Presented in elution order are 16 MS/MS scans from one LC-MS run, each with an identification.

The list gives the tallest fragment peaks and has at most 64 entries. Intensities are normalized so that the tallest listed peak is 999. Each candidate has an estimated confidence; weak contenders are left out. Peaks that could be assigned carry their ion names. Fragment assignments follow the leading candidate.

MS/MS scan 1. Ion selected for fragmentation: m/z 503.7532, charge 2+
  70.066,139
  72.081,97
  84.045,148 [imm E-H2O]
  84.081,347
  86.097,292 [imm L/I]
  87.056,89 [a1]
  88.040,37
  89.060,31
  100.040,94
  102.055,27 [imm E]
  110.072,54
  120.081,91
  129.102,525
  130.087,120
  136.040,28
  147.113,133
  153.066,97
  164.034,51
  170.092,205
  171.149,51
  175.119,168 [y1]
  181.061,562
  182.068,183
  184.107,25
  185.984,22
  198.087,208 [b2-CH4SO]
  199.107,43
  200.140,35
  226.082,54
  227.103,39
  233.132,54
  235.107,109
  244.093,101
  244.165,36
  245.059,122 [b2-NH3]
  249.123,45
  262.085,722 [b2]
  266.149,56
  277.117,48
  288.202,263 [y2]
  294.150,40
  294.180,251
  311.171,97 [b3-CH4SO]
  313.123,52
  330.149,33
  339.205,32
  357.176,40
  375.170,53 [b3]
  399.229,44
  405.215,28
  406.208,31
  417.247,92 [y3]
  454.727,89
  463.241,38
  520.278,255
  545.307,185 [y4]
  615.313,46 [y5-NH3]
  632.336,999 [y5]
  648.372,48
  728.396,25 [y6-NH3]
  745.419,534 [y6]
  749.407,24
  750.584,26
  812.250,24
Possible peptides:
- NM(+15.99)ISQEIR (99%)
Elemental formula: C40H71N13O15S
Theoretical neutral mass: 1005.4913 Da
Source protein: ATP synthase gamma chain (atpG, A0AB74KLY7)
Protein positions: 185-192

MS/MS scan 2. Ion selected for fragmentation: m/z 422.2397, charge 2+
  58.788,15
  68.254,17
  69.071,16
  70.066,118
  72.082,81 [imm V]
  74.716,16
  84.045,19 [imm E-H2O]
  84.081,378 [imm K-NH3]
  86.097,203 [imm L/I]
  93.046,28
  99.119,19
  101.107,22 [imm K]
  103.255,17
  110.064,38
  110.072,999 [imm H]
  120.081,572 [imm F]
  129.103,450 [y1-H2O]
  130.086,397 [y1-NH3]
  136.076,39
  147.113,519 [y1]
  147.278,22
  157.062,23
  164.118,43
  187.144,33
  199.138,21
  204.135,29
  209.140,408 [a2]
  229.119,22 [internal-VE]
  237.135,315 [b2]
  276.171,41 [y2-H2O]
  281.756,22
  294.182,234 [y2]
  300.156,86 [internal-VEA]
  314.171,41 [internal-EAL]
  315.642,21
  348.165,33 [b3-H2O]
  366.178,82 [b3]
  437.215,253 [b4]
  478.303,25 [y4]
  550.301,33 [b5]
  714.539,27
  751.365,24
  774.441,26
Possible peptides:
- HVEALFK (98%)
Elemental formula: C40H62N10O10
Theoretical neutral mass: 842.4650 Da
Source protein: Carboxy-S-adenosyl-L-methionine synthase (cmoA, O25150)
Protein positions: 225-231

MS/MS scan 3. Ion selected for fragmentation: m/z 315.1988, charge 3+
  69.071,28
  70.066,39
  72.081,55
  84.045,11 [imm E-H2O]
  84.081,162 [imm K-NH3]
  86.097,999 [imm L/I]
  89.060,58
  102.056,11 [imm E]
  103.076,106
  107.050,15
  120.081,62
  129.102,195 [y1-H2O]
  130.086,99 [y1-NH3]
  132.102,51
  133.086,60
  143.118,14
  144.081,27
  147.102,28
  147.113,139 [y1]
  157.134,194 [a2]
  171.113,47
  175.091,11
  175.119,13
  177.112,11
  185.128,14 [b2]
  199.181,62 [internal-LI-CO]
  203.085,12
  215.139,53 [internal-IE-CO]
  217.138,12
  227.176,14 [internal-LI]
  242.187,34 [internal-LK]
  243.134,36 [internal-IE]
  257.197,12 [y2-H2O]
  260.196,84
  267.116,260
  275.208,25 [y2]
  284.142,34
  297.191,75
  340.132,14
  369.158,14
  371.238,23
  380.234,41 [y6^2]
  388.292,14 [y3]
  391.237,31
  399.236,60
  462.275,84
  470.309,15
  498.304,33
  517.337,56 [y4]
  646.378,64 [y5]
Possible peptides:
- ALIEELKK (99%)
Elemental formula: C43H78N10O13
Theoretical neutral mass: 942.5750 Da

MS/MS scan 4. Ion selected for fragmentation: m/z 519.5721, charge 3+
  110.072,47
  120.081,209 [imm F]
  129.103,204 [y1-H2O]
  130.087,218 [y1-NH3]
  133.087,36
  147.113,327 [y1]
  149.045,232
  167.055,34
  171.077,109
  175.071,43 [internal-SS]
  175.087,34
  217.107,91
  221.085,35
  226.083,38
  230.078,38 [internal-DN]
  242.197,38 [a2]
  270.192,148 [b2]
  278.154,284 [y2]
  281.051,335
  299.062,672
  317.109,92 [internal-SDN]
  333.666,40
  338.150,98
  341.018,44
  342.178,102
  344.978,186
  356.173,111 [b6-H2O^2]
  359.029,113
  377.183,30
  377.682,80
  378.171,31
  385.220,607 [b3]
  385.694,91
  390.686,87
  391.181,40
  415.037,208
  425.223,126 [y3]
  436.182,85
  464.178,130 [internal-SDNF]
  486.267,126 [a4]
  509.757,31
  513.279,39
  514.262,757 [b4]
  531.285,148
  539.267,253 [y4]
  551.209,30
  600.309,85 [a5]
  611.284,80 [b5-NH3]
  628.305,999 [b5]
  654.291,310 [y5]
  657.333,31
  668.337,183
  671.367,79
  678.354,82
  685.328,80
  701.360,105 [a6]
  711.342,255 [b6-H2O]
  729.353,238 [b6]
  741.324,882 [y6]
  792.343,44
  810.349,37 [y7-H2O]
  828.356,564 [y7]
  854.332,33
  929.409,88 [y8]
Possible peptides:
- RLDENTSSDNFMK (99%)
Elemental formula: C63H101N19O25S
Theoretical neutral mass: 1555.6937 Da

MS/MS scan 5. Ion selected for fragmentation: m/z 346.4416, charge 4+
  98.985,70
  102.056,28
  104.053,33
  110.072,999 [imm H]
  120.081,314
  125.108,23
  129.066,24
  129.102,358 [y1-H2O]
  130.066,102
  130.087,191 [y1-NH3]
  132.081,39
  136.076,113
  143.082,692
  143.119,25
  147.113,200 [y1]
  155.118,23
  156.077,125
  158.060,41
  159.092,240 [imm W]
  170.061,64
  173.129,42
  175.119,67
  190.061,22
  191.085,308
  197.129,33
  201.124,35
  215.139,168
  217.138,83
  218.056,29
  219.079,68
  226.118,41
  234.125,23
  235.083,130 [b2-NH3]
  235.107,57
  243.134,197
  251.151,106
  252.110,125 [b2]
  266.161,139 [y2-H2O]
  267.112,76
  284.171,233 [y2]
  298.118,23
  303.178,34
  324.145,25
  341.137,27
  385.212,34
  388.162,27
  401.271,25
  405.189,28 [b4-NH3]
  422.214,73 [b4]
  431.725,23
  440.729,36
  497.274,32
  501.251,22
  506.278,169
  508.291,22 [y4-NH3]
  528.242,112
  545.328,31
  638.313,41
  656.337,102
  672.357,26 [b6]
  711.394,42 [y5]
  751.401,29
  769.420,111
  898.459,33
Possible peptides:
- NHLGLHWQIHK (99%)
Elemental formula: C64H95N21O14
Theoretical neutral mass: 1381.7367 Da
Source protein: Uncharacterized protein HP_0396 (HP_0396, O25157)
Protein positions: 184-194

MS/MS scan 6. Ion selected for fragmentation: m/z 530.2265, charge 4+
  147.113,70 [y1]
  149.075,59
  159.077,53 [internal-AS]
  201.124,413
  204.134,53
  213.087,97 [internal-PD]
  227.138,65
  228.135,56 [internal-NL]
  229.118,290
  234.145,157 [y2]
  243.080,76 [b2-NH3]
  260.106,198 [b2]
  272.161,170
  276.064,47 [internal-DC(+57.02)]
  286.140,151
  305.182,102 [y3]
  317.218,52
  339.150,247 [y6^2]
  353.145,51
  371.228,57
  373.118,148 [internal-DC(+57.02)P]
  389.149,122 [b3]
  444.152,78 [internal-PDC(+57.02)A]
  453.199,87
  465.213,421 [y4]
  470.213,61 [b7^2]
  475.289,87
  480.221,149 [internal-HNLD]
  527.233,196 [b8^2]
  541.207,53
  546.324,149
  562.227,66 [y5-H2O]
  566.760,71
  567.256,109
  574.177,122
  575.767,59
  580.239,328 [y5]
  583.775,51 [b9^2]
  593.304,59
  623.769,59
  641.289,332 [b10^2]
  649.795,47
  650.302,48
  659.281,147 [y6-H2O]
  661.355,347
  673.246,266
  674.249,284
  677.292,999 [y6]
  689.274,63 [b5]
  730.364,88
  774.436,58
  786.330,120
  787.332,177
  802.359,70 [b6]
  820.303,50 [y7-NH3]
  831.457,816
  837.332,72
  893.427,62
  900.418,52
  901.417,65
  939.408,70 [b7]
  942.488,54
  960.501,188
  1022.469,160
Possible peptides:
- MQEYHIHNLDC(+57.02)PDC(+57.02)ASK (99%)
Elemental formula: C87H132N26O30S3
Theoretical neutral mass: 2116.8765 Da
Source protein: Cadmium, zinc and cobalt-transporting ATPase (cadA, Q59465)
Protein positions: 1-17
Probable second peptide in the scan: VEGIDAGTLGK, 2+, precursor 530.29. Ions: y2 204.134, b2 229.118, b3 286.140, y3 317.218, y5 475.289, y6 546.324, y7 661.355, y8 774.436, y9 831.457, y10 960.501

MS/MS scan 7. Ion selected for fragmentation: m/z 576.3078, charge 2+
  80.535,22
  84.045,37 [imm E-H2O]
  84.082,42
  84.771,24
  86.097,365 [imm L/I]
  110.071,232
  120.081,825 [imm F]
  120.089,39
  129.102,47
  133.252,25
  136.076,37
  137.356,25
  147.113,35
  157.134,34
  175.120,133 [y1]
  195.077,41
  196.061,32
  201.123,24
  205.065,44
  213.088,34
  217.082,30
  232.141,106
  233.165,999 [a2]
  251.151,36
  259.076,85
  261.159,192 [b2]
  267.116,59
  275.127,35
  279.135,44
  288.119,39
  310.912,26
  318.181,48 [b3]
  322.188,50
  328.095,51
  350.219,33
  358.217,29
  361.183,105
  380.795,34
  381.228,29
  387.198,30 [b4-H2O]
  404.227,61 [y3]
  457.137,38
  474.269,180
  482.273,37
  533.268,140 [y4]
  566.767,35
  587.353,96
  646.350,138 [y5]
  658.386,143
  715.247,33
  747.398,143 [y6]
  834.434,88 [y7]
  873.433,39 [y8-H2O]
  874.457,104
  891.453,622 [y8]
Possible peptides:
- FLGSTIETQR (99%)
Elemental formula: C50H82N14O17
Theoretical neutral mass: 1150.5982 Da
Source protein: Cell division ATP-binding protein FtsE (DD776_00335, A0A496JGQ0)
Protein positions: 301-310

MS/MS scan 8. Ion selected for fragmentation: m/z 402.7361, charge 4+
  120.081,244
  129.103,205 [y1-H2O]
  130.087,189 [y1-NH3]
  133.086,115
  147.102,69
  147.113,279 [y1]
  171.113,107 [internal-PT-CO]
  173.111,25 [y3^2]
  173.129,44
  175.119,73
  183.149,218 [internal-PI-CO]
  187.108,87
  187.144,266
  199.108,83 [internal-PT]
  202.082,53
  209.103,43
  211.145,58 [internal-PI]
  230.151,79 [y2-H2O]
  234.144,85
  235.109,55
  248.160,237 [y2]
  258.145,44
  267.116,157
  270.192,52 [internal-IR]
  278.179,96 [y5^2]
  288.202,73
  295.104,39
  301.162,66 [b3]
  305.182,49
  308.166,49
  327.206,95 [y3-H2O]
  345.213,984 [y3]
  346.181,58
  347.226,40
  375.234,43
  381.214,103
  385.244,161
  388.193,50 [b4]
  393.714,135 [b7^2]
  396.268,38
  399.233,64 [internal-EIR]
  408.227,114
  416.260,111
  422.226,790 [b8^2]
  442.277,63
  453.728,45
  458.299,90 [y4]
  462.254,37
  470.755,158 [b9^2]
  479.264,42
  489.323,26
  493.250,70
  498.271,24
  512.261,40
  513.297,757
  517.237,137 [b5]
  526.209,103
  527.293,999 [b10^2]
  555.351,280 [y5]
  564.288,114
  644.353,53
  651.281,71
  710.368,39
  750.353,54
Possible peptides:
- RSGSEIRGPIPLPTK (99%)
Elemental formula: C70H122N22O21
Theoretical neutral mass: 1606.9155 Da
Source protein: Small ribosomal subunit protein uS10 (rpsJ, P66328)
Protein positions: 29-43
Probable second peptide in the scan: HADMAIAFGNR, 3+, precursor 401.53. Ions: y1 175.119, b2 209.103, y3 346.181, y4 493.250, b5 526.209, y5 564.288

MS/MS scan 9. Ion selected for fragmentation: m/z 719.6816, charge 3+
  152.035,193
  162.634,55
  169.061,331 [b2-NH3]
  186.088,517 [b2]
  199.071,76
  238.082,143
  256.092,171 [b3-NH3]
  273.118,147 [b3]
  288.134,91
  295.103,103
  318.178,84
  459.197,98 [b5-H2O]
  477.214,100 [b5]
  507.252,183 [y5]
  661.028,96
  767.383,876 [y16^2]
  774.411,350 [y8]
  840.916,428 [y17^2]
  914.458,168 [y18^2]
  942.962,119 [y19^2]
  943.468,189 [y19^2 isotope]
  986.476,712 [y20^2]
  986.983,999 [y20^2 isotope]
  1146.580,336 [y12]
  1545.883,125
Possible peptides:
- GQSGFFGSSRPTSSPAVSSGTR (90%)
Elemental formula: C90H141N29O33
Theoretical neutral mass: 2156.0247 Da
Source protein: UPF0323 lipoprotein HP_0232 (HP_0232, O25018)
Protein positions: 190-211

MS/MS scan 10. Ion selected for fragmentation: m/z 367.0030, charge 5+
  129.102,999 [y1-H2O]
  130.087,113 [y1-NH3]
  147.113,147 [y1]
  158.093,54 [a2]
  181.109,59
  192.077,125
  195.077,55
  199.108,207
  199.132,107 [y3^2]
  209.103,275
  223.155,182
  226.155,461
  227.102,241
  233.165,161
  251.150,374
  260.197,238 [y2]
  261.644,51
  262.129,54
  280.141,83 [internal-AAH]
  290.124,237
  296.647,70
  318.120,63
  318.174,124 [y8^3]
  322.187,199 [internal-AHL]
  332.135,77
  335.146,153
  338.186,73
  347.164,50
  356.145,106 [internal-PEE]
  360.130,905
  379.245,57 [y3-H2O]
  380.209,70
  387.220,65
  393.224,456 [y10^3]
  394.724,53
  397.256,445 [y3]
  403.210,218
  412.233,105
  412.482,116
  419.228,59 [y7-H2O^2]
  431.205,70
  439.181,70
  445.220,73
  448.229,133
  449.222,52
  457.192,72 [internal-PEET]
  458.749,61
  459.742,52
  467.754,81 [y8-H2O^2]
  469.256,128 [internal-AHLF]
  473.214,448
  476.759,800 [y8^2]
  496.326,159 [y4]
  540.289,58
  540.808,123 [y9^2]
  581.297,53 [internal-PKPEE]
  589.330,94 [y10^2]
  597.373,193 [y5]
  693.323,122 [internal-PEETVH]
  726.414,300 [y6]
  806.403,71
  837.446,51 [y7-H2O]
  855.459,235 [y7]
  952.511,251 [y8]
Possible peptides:
- NAAHLFPKPEETVHLK (98%)
Elemental formula: C84H131N23O23
Theoretical neutral mass: 1829.9788 Da

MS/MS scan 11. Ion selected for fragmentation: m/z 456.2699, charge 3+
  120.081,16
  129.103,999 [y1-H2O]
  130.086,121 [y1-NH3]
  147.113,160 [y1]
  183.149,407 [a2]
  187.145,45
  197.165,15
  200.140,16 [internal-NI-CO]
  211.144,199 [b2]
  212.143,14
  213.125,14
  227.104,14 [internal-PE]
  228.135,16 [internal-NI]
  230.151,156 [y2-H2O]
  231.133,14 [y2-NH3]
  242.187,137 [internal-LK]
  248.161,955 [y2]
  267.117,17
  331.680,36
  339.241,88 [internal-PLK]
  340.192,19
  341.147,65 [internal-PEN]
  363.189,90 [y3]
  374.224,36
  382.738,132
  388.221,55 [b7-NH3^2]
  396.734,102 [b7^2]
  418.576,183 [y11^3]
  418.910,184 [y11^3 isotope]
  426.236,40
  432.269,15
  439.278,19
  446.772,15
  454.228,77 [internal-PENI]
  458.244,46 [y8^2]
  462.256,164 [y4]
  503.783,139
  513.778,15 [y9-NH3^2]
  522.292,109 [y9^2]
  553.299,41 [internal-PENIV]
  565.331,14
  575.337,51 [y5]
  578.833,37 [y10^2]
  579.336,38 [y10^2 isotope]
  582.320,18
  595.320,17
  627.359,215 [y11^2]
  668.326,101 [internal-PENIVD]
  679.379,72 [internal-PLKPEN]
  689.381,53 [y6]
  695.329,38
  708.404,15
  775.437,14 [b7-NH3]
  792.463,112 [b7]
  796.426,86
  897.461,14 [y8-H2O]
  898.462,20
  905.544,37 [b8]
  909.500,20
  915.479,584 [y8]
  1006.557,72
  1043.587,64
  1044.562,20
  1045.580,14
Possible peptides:
- LPLKPENIVDTK (99%)
Elemental formula: C62H107N15O19
Theoretical neutral mass: 1365.7868 Da
Source protein: UDP-3-O-acyl-N-acetylglucosamine deacetylase (lpxC, O25692)
Protein positions: 47-58

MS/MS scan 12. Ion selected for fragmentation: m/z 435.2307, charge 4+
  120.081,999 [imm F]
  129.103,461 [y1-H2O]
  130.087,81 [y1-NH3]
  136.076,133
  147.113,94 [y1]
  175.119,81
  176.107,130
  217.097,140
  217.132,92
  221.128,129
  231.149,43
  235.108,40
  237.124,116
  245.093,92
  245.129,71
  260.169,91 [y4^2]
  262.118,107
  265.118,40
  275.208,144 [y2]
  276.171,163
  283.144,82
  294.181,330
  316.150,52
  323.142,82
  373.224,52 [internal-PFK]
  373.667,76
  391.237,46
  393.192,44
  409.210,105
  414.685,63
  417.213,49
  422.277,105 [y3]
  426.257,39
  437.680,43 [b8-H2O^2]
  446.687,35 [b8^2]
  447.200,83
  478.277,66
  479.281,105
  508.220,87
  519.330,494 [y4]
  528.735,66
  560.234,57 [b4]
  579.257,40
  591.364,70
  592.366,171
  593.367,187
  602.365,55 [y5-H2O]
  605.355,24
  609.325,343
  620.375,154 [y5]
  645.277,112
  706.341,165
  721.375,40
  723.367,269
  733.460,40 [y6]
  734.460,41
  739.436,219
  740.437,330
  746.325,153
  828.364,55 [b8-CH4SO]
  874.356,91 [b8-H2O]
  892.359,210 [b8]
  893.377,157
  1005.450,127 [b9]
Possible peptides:
- M(+15.99)QFHSSSALITPFKK (99%)
Elemental formula: C79H124N20O22S
Theoretical neutral mass: 1736.8920 Da
Source protein: 4-hydroxy-tetrahydrodipicolinate synthase (dapA, O25657)
Protein positions: 1-15

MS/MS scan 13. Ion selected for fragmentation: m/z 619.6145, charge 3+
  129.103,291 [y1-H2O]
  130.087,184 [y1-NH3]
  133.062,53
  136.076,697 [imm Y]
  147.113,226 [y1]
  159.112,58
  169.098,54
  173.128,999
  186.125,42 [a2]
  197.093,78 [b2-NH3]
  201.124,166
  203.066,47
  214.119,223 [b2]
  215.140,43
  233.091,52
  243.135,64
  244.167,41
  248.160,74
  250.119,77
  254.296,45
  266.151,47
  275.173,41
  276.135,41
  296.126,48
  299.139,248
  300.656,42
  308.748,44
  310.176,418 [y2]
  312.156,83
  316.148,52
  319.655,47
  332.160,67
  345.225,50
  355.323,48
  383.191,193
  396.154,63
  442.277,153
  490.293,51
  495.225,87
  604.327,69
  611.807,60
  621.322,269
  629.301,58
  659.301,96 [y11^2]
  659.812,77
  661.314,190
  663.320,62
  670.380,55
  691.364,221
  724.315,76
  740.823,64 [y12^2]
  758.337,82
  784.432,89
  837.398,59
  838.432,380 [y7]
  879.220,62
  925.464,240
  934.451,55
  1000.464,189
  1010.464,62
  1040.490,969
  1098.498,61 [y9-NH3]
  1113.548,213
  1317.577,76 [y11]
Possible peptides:
- VNYYSDNYGDKLDYK (90%)
Elemental formula: C84H117N19O29
Theoretical neutral mass: 1855.8265 Da

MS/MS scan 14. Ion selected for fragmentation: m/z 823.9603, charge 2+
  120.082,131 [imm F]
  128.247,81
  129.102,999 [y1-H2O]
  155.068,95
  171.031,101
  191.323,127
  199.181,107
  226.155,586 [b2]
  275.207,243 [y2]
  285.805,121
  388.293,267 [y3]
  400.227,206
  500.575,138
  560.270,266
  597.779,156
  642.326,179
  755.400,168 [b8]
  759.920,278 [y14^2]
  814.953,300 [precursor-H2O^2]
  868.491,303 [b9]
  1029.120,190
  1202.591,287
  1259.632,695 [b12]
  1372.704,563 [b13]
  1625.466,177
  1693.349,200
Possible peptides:
- KPTQSAAAIFEDIKK (90%)
Elemental formula: C74H123N19O23
Theoretical neutral mass: 1645.9039 Da
Source protein: Translation initiation factor IF-2 (infB, P55972)
Protein positions: 234-248

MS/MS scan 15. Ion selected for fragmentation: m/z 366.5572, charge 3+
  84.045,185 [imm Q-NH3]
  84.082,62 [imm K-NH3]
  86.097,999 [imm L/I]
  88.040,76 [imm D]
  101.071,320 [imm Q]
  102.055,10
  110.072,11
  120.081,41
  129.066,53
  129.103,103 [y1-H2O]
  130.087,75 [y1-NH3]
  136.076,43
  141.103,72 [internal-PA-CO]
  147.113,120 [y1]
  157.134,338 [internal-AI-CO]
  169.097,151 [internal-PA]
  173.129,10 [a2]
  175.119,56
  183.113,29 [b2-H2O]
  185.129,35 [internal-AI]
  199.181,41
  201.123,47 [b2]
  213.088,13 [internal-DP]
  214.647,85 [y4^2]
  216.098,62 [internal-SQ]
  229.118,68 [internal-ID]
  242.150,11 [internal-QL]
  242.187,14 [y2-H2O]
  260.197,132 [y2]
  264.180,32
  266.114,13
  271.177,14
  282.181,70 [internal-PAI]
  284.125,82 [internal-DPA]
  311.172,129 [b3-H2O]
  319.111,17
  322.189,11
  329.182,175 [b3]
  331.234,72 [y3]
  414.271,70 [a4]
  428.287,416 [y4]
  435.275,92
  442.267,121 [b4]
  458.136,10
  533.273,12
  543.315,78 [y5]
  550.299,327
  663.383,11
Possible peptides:
- LSQLIDPAIK (99%)
Elemental formula: C50H88N12O15
Theoretical neutral mass: 1096.6492 Da

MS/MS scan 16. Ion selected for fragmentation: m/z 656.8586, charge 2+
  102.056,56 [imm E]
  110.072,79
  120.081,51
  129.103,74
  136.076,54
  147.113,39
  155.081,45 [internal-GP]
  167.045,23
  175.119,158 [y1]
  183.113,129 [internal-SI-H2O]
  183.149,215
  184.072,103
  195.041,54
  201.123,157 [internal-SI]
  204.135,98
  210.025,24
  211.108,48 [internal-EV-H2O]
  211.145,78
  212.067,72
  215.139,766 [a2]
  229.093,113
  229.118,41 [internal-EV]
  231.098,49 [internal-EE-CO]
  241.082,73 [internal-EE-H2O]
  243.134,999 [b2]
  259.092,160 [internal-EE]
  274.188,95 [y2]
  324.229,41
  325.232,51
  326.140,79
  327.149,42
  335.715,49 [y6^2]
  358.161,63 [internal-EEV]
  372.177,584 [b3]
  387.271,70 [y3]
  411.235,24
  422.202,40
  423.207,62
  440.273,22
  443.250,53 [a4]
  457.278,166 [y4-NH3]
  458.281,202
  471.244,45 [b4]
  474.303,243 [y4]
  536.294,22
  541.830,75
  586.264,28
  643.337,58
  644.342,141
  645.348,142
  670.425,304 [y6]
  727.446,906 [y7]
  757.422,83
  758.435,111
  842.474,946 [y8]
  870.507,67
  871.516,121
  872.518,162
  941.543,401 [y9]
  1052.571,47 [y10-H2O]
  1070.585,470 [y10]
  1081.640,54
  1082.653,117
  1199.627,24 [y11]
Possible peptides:
- IEEVDGPVSIVR (99%)
Elemental formula: C57H97N15O20
Theoretical neutral mass: 1311.7034 Da

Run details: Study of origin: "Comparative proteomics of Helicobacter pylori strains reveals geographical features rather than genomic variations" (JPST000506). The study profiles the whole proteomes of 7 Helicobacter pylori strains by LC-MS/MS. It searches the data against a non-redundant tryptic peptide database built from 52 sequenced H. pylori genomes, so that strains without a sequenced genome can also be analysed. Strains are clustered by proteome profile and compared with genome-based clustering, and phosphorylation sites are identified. Conditions of this sample: organism: Helicobacter pylori. Proteolysis was carried out with trypsin.